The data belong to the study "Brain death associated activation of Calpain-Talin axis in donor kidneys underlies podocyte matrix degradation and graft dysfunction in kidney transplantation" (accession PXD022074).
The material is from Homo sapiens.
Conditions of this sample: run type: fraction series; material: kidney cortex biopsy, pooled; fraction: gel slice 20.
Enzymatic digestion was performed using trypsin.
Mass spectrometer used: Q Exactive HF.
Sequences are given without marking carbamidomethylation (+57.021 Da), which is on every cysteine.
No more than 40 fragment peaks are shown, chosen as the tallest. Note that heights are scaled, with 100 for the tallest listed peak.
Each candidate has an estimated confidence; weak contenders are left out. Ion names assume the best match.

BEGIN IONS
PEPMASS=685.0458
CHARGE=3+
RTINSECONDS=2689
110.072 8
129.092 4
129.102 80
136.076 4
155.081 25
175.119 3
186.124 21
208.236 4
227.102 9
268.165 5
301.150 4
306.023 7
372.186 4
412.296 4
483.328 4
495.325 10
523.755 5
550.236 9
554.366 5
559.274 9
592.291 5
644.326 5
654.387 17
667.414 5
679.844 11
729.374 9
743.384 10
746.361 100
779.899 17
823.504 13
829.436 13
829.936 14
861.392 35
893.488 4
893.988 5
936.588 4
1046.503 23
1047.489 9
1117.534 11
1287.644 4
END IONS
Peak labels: 175.12 y1, 550.24 y4, 746.36 y6, 861.39 y7, 1046.50 y9, 523.76 y9++, 1117.53 y10, 559.27 y10++, 1287.64 y12, 644.33 y12++, 679.84 y13++, 729.37 y14++, 779.90 y15++, 829.44 y16++, 893.49 y17++, 155.08 b2, 268.17 b3, 495.33 b5, 823.50 b9, 936.59 b10, 654.39 b14++, 186.12 int. GK, 301.15 int. GKD, 372.19 int. AGKD, 829.94 y16++ iso1, 893.99 y17++ iso1
Candidates:
1. [+26.0157]-AGIKVTVAGLAGKDPVQCSR (85%)
2. anything else (15%)
Mods: an acetaldehyde adduct on the N-terminus
Theoretical neutral mass: 2052.1150 Da
Explained intensity: 71%
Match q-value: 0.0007
Species: Homo sapiens